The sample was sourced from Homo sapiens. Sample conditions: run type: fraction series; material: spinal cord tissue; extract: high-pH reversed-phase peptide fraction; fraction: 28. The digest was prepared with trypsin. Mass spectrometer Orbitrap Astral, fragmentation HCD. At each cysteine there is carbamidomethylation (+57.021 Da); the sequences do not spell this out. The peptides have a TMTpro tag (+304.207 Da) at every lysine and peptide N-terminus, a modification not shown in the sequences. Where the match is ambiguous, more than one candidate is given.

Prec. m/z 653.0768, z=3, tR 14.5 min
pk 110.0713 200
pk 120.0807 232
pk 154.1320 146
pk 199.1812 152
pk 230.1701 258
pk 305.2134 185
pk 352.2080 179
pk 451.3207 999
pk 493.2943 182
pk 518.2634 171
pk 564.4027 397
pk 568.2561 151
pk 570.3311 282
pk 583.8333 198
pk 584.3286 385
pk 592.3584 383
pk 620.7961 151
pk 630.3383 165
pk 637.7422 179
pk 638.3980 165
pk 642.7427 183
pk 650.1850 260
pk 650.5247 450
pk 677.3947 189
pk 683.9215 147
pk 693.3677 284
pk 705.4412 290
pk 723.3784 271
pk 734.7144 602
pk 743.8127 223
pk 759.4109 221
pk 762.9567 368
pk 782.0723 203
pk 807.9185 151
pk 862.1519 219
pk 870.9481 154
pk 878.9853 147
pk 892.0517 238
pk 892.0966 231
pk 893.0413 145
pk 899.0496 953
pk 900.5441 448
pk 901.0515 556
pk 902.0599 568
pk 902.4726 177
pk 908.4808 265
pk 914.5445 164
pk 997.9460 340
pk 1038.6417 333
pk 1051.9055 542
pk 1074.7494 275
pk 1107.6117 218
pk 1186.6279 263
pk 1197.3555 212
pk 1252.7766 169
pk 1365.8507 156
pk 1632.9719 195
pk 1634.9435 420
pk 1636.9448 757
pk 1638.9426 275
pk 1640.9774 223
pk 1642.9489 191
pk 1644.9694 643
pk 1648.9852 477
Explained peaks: 451.32 is y(1) +K | 564.40 is y(2) +I | 1038.64 is y(6) | 1252.78 is y(8) +TI | 1365.85 is y(9) +L | 493.29 is b(2) +ST | 592.36 is b(3) +V | 705.44 is b(4) +L | 305.21 is cleaved tag
Candidates, best first:
- STVLTIPEIIIK and a sodium ion in place of a proton (+21.982 Da), position not fixed by the fragments [0.90]
Precursor neutral mass: 1956.209 Da